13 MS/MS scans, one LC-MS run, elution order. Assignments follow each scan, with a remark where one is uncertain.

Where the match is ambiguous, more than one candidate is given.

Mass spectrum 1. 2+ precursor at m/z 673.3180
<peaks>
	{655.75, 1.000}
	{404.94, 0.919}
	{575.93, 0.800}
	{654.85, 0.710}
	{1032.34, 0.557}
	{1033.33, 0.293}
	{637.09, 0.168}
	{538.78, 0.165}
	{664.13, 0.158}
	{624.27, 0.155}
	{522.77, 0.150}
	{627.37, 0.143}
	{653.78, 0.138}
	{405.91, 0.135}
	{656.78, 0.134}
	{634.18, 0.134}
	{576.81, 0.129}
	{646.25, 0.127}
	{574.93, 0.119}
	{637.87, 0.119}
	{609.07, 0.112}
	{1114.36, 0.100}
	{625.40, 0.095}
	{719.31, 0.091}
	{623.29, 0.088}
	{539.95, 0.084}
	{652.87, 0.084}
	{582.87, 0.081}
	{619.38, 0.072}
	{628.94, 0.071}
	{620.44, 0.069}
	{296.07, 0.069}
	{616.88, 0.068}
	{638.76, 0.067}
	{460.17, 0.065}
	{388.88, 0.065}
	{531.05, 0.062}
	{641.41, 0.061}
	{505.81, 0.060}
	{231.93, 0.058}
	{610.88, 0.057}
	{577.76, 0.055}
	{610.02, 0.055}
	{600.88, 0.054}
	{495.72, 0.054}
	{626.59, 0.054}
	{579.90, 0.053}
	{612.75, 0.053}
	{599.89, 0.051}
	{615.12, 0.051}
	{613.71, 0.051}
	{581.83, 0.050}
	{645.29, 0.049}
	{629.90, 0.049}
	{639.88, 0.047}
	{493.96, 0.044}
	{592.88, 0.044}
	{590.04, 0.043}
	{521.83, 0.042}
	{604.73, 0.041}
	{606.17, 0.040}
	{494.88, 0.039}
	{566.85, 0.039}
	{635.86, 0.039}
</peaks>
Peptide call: GAGKPTDGSDIN(+0.98)GR
Conf.: 0.95
Formula: C53H88N18O23
Matched intensity: 20%
Identified fragments:
y2 231.93
b4-18 296.07
y4 460.17
y5 574.93
b7-18 or y12^2 609.07
b7 627.37
precursor-18^2 664.13
y7 719.31
y10 1032.34
y10 iso1 1033.33
b12 1114.36

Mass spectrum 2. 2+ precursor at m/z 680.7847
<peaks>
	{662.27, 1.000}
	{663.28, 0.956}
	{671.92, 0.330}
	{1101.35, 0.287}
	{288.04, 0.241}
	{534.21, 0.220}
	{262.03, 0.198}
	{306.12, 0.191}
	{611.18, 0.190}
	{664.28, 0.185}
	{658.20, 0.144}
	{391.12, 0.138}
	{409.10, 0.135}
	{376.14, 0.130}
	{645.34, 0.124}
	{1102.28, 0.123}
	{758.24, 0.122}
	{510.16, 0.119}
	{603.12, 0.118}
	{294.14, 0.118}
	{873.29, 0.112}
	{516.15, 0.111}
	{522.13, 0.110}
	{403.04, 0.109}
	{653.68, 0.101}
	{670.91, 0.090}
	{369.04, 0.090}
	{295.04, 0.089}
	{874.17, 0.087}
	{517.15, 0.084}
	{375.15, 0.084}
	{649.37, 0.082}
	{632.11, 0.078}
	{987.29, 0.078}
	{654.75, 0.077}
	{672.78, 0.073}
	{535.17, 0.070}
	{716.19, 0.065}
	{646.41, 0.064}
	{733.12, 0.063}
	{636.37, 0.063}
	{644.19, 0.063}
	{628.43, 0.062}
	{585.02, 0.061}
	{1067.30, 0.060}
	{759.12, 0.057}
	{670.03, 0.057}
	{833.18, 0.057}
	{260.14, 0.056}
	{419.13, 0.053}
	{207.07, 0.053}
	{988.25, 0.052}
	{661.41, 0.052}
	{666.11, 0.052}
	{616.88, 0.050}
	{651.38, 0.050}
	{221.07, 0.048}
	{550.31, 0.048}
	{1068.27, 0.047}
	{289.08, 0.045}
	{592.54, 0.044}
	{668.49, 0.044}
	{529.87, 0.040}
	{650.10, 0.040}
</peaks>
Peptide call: (+57.02)-SDNNDFTTDFK
Conf.: 0.70
Identified fragments:
b2 260.14
y2 294.14
y5^2 306.12
y3-18 391.12
y3 409.10
y4 510.16
b5-18 585.02
b5 603.12
y5 611.18
precursor-18^2 671.92
b6-17 733.12
y6 758.24
y6 iso1 759.12
b7-18 833.18
y7 873.29
y8 987.29
y8 iso1 988.25
b9 1067.30
b9 iso1 1068.27
y9 1101.35
y9 iso1 1102.28

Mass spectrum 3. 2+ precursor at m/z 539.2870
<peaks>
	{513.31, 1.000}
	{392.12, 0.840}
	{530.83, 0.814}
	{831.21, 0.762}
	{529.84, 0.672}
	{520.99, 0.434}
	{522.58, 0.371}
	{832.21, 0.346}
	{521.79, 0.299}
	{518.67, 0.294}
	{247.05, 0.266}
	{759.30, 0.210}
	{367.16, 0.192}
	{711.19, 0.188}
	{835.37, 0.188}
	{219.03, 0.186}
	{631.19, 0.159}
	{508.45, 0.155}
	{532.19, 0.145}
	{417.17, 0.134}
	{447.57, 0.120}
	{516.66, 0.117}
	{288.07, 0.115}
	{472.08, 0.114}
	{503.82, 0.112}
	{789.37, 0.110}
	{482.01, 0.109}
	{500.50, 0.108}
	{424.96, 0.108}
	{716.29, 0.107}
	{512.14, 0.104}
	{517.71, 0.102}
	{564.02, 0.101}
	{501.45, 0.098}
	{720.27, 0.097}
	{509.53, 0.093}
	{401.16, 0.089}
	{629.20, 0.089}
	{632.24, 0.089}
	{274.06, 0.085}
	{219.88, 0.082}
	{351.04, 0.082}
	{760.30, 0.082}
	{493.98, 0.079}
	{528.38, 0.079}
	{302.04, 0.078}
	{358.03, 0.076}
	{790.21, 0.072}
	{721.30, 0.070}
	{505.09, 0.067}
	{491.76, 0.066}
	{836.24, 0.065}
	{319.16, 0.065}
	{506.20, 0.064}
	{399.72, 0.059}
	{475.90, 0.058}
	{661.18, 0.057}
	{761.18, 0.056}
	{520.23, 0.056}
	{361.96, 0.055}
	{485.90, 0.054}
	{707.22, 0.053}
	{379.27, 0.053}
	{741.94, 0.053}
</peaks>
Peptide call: (+57.02)-ANDGYVLLR
Conf.: 0.35
Identified fragments:
y2 288.07
b3 358.03
y3 401.16
y4 500.50
precursor-18^2 529.84
y6 720.27
y7 835.37
y7 iso1 836.24

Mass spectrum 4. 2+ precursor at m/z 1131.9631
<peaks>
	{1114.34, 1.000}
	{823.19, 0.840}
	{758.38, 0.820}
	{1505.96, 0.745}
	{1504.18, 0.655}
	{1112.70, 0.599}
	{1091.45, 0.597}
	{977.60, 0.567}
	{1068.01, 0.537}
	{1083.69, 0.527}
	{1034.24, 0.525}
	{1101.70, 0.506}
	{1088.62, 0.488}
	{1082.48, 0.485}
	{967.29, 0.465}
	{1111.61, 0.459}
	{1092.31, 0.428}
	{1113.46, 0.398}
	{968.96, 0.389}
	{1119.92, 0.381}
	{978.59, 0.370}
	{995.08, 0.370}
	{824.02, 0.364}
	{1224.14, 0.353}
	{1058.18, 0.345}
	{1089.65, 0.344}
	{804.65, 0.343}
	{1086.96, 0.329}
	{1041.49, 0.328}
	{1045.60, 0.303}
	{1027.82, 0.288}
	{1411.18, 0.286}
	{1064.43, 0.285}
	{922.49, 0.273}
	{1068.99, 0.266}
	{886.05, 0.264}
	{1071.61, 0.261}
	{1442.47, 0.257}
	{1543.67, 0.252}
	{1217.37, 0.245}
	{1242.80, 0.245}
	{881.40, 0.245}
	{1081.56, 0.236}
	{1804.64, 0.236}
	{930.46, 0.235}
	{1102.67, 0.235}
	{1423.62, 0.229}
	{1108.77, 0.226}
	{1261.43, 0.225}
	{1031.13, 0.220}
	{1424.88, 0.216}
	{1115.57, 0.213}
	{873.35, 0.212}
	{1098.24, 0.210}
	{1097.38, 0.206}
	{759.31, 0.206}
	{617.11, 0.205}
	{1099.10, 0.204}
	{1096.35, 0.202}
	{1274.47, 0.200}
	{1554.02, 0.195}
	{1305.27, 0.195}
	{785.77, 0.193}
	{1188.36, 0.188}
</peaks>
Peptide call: AMTDC(+57.02)FM(+15.99)DSGPC(+57.02)DPVSQSLK as its M+1 isotope
Conf.: 0.65
Identified fragments:
y7 758.38
y7 iso1 759.31
b7 or y8 873.35
y16^2 922.49
b10-18 1114.34
y12 1274.47

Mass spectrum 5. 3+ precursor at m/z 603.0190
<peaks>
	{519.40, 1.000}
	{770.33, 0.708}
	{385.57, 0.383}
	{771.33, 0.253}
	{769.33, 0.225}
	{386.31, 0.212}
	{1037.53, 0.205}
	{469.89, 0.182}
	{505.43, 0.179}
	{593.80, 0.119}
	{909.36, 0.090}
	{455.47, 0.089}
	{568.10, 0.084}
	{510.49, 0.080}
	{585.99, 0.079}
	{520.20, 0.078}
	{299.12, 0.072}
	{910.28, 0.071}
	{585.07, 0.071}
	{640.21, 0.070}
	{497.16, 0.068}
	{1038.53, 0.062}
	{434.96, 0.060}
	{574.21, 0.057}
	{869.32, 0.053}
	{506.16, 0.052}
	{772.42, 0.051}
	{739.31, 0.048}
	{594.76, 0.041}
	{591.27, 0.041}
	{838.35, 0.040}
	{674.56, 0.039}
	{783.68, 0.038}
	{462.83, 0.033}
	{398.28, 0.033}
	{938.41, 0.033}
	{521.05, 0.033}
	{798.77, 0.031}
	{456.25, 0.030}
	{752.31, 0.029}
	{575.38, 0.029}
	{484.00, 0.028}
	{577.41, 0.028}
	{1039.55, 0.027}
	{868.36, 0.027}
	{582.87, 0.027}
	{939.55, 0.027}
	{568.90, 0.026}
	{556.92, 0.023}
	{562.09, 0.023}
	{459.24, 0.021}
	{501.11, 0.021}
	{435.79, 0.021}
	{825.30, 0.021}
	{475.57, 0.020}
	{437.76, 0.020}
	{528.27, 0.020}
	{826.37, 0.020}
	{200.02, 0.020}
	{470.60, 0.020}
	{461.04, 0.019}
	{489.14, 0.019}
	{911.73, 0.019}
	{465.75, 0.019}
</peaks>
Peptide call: VAKPTLSQIVPVN(+0.98)GNLR
Conf.: 0.95
Formula: C80H139N23O24
Matched intensity: 59%
Source protein: Uncharacterized protein (A0A220K8I0)
Identified fragments:
b3 299.12
y7^2 385.57
y4 459.24
b9^2 469.89
b5 497.16
b10-18^2 510.49
b10^2 519.40
b11^2 568.10
y5 574.21
y5 iso1 575.38
y7-18 752.31
y7 770.33
y7 iso1 771.33
b8 825.30
y8 869.32
b9 938.41
b10 1037.53
b10 iso1 1038.53

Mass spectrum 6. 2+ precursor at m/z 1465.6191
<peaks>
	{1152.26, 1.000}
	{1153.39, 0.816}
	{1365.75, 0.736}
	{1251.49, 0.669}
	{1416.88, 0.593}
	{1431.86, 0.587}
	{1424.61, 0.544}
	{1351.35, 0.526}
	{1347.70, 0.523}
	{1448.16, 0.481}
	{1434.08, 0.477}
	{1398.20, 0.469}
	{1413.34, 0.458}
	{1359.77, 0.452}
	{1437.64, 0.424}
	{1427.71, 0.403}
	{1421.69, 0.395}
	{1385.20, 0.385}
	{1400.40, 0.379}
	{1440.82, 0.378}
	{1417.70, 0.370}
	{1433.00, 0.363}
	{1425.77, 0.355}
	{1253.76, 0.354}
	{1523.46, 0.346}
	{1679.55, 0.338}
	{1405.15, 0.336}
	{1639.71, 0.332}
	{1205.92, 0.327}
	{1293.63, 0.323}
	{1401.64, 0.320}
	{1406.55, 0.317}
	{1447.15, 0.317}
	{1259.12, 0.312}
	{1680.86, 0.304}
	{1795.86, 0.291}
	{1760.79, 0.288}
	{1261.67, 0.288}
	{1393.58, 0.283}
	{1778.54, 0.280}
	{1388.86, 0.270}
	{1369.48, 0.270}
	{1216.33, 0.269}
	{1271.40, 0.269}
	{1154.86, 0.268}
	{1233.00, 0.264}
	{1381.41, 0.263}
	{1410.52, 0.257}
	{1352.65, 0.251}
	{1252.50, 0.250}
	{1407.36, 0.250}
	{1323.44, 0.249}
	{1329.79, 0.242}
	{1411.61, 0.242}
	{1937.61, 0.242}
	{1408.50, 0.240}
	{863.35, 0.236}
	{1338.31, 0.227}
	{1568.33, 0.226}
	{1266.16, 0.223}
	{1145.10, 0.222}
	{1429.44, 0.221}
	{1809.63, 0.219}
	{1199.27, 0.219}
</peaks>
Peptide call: IDC(+57.02)NGC(+57.02)LC(+57.02)QESN(+0.98)NLVC(+57.02)EENLC(+57.02)LSK
Conf.: 0.35
Also possible: IDC(+57.02)NGC(+57.02)LC(+57.02)QESNN(+0.98)LVC(+57.02)EENLC(+57.02)LSK - 0.25; IDC(+57.02)NGC(+57.02)LC(+57.02)QESNNLVC(+57.02)EENLC(+57.02)LSK as its M+1 isotope - 0.10
Deamidation and a 13C precursor both add about 1 Da.
Identified fragments, assuming the first:
y7 863.35
y9 1152.26
y9 iso1 1153.39
y10 1251.49
y10 iso1 1252.50
y21^2 1271.40
b14 1679.55
y14 1680.86
b15-18 1760.79
b15 1778.54
y15 1809.63
y16 1937.61

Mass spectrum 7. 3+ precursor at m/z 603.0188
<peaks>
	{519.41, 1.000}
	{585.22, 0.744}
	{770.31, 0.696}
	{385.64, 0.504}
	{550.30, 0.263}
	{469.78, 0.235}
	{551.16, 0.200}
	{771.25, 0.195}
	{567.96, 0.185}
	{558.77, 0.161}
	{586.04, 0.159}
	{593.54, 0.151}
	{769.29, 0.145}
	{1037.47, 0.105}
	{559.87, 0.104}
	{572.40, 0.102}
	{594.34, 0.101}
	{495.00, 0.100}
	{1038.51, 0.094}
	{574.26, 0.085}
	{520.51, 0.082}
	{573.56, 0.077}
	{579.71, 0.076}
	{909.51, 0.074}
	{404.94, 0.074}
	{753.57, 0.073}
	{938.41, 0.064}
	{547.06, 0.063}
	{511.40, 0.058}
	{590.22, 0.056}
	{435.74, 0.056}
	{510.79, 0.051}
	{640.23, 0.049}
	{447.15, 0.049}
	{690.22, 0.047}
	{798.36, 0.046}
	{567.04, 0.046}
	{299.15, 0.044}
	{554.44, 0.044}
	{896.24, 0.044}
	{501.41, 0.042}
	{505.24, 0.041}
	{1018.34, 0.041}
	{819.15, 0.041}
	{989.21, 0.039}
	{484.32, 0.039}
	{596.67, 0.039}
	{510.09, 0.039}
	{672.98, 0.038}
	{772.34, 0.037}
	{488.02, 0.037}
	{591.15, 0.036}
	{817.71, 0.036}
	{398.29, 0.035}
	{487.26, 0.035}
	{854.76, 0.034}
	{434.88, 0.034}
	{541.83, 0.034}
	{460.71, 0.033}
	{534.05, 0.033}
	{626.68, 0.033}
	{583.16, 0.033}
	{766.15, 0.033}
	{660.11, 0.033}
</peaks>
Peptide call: VAKPTLSQIVPVN(+0.98)GNLR
Conf.: 0.65
Also possible: VAKPTLSQIVPVNGN(+0.98)LR - 0.20
The peaks do not settle the modification site.
Source protein: Uncharacterized protein (A0A220K8I0)
Identified fragments, assuming the first:
b3 299.15
y7^2 385.64
b9^2 469.78
b10^2 519.41
b11-18^2 558.77
b11^2 567.96
y5 574.26
y7 770.31
y7 iso1 771.25
b9 938.41
b10 1037.47

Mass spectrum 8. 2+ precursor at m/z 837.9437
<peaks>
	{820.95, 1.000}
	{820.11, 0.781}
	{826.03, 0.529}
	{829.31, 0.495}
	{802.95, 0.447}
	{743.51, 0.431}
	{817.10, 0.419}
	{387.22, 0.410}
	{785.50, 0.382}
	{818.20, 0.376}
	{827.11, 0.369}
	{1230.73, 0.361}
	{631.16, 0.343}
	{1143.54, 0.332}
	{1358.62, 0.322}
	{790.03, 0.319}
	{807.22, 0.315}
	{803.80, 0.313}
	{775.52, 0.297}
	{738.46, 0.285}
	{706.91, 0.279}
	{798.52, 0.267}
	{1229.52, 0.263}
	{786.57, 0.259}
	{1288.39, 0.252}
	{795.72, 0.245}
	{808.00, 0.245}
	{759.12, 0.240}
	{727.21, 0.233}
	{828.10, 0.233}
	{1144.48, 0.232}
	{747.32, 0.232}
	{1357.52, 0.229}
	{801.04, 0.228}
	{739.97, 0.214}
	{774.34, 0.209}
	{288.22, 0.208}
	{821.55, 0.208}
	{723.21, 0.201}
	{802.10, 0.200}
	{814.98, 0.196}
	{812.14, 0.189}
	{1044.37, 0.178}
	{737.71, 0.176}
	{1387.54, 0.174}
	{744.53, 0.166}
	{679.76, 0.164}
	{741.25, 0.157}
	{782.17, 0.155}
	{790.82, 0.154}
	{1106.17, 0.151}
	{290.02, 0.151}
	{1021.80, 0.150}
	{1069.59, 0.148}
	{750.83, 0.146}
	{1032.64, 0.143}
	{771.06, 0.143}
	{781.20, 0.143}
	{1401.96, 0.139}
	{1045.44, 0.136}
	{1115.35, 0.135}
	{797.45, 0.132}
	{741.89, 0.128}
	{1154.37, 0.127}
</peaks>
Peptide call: (+57.02)-FIQNADSVQEVVLR
Conf.: 0.40
Identified fragments:
y2 288.22
a2 290.02
y3 387.22
b5 631.16
y6 743.51
y6 iso1 744.53
precursor-18^2 829.31
y9 1044.37
y9 iso1 1045.44
y10 1115.35
y11 1229.52
b11 1288.39
y12 1357.52
b12 1387.54

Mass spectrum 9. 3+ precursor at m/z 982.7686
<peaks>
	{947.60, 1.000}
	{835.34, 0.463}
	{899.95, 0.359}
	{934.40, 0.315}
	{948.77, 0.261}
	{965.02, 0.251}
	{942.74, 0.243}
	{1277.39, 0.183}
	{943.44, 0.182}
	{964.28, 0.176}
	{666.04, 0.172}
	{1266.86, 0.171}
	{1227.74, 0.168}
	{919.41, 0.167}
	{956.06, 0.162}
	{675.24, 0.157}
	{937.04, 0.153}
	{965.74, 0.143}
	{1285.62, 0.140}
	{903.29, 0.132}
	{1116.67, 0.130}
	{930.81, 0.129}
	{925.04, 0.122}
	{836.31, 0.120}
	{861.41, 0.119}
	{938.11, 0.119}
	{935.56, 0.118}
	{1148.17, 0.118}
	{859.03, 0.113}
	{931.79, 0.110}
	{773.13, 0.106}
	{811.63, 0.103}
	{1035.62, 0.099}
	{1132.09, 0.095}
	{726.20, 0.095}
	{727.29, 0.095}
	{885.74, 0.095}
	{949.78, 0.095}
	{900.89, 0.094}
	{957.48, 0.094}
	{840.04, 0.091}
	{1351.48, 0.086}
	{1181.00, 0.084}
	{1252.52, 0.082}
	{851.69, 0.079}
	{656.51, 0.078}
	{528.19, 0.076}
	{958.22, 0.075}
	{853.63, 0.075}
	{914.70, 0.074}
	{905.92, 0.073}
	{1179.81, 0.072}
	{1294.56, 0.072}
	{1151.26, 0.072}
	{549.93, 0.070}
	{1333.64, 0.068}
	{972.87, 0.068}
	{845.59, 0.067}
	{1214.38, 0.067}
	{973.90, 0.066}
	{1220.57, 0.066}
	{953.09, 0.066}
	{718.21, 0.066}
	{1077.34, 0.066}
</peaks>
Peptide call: TC(+57.02)VNIEC(+57.02)N(+0.98)GVEPLEVC(+57.02)DDDPNVGIAR
Conf.: 0.45
Also possible: TC(+57.02)VN(+0.98)IEC(+57.02)NGVEPLEVC(+57.02)DDDPNVGIAR - 0.15
The peaks do not settle the modification site.
Identified fragments, assuming the first:
y12^2 666.04
y15^2 835.34
y16^2 899.95
y19^2 1035.62
b11 1277.39
b23^2 1294.56
b24^2 1351.48

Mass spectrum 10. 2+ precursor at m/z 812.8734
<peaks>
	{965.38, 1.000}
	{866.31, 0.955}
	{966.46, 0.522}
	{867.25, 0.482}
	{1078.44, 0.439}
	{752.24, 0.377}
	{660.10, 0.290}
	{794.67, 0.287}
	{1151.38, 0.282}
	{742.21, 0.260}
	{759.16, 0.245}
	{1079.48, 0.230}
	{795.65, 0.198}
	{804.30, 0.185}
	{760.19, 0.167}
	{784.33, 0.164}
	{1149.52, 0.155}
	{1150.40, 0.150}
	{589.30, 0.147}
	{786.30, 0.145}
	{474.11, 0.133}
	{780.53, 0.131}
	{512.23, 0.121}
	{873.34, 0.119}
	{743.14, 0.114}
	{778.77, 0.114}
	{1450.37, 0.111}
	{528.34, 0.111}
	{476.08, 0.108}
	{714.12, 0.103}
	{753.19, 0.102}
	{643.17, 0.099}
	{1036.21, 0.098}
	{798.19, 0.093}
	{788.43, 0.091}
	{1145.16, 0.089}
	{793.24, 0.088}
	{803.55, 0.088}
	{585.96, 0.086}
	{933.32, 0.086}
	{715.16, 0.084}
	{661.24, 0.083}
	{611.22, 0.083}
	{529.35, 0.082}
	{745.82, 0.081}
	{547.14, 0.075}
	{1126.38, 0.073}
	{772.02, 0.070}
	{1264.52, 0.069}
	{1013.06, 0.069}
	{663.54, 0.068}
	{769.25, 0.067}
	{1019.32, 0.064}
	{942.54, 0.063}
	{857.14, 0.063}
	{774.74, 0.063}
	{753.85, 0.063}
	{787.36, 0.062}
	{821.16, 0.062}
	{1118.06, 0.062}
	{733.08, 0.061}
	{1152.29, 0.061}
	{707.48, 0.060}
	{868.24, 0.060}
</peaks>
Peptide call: MN(+0.98)NDALVNYDWLR
Conf.: 0.65
Also possible: MNN(+0.98)DALVNYDWLR - 0.35
The peaks do not settle the modification site.
Identified fragments, assuming the first:
y3 474.11
b4 476.08
b5 547.14
y4 589.30
b6-17 643.17
b6 660.10
b6 iso1 661.24
b7-17 742.21
b7-17 iso1 743.14
y5 752.24
y5 iso1 753.19
b7 759.16
y6 866.31
y6 iso1 867.25
b8 873.34
y7 965.38
y7 iso1 966.46
b9-17 1019.32
b9 1036.21
y8 1078.44
y8 iso1 1079.48
y9 1149.52
b10 1151.38
b10 iso1 1152.29
y10 1264.52

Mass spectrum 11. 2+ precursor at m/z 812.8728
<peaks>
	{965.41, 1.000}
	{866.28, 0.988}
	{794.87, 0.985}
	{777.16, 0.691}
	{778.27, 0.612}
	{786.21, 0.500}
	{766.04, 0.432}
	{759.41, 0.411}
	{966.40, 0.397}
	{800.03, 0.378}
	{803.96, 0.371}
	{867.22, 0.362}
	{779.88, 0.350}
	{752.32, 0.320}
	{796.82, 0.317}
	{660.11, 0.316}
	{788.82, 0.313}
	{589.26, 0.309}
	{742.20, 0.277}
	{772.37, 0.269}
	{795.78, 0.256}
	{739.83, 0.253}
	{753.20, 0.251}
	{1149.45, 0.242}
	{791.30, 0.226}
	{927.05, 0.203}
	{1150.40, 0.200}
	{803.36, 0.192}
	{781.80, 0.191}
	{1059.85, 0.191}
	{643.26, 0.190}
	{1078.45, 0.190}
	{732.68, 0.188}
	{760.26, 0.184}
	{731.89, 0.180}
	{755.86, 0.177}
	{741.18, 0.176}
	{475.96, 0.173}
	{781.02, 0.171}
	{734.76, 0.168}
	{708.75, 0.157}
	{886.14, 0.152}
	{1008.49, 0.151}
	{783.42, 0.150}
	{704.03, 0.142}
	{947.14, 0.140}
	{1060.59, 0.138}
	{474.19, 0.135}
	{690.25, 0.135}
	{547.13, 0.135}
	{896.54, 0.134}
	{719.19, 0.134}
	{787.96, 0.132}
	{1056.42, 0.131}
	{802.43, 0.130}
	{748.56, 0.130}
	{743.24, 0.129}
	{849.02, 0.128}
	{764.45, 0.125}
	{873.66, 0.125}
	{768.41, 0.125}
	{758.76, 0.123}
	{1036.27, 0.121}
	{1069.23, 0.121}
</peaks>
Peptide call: MNN(+0.98)DALVNYDWLR
Conf.: 0.50
Also possible: MN(+0.98)NDALVNYDWLR - 0.45
The peaks do not settle the modification site.
Identified fragments, assuming the first:
y3 474.19
b4 475.96
b5 547.13
y4 589.26
b6-17 643.26
b6 660.11
y11^2 690.25
b7-18 741.18
b7-17 742.20
b7-17 iso1 743.24
y5 752.32
b7 759.41
b7 iso1 760.26
precursor-18^2 803.96
y6 866.28
y6 iso1 867.22
y7 965.41
y7 iso1 966.40
b9 1036.27
y8 1078.45
y9 1149.45
y9 iso1 1150.40

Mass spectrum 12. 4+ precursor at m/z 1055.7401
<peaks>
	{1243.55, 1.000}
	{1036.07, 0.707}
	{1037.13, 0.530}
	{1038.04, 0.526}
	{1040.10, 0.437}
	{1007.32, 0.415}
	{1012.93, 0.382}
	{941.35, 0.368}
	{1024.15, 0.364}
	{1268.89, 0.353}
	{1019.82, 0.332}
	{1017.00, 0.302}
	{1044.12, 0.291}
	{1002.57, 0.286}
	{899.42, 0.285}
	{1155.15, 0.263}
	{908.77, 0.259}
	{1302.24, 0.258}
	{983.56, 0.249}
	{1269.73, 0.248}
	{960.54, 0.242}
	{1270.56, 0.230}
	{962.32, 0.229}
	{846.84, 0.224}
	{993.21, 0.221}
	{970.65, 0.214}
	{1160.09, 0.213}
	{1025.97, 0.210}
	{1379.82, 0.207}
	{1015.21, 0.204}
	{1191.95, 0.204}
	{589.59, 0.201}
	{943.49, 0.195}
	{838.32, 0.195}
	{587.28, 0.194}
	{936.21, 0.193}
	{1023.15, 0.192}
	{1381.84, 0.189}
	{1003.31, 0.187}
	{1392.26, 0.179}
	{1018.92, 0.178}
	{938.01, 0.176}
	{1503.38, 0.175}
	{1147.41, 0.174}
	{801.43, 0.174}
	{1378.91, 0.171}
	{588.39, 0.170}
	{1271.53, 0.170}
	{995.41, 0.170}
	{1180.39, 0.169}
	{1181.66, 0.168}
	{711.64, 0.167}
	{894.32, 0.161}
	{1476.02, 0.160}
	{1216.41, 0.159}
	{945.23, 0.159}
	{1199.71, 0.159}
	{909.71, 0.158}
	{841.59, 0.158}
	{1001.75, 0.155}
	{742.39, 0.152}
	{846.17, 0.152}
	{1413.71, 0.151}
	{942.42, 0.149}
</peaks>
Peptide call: no peptide assigned

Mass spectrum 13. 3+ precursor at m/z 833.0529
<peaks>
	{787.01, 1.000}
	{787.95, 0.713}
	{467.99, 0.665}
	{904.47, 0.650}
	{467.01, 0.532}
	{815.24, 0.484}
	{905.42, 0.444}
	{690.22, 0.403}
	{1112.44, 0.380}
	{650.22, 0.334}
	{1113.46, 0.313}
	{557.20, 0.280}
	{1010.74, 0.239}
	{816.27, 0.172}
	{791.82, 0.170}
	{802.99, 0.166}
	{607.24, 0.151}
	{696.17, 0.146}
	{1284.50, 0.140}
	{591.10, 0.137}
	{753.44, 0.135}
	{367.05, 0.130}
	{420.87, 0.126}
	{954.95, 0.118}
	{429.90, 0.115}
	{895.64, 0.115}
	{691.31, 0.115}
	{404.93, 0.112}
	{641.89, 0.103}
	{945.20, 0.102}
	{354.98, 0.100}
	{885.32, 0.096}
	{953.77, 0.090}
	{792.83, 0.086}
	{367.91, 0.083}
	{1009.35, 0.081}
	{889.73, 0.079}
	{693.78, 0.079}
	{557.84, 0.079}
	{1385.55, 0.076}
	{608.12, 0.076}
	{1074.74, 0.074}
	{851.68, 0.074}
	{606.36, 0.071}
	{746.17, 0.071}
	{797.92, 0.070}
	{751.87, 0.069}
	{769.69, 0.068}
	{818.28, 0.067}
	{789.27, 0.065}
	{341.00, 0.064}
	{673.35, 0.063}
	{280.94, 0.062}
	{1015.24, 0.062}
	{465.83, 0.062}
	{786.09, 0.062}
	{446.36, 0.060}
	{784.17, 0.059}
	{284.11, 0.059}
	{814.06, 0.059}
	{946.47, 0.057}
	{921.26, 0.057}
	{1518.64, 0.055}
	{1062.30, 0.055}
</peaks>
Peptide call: DAYQLVN(+0.98)GFQFTPDFFC(+57.02)ASLR
Conf.: 0.95
Formula: C115H161N27O34S
Matched intensity: 31%
Identified fragments:
y9^2 557.20
b5 591.10
y5 606.36
y10^2 607.24
b6 690.22
b6 iso1 691.31
b12^2 693.78
y6 753.44
y13^2 818.28
y15^2 904.47
b16^2 946.47
y16^2 953.77
b9 1009.35
y17^2 1010.74
y9 1112.44
y9 iso1 1113.46
b11 1284.50
b12 1385.55

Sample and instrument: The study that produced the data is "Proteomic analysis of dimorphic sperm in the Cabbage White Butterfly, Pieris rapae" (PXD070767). The sample was obtained from Pieris rapae rapae. Sperm from ejaculatory duct separated by panning in PBS with protease inhibitor, pelleted; tryptic peptides on 50 cm PepMap C18, 240 min gradient, Orbitrap Fusion Lumos DDA positive mode, CID MS2; label-free quantification in Proteome Discoverer 2.4. Conditions of this sample: health: wild-caught adult male. The digestion used trypsin. The mass spectrometer used was Orbitrap Fusion Lumos, with CID as the fragmentation method. Low-resolution MS/MS; allow 0.5 m/z on fragment masses.